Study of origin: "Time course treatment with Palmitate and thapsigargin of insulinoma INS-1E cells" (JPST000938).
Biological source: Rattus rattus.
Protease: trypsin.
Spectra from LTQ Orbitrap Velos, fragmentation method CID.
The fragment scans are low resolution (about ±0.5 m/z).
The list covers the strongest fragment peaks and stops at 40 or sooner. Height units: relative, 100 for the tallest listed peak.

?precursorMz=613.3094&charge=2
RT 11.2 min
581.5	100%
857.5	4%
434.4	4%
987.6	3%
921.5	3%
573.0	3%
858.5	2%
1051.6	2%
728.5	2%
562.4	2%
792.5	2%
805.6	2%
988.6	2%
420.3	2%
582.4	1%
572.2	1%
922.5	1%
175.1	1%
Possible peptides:
#1 [+304.2054]-EQM[+15.9949]INDR (0.80)
#2 other (0.20)
Precursor neutral mass: 1224.604 Da
Fragment assignments: 434.4: b1; 1051.6: b6; 562.4: b2; 175.1: y1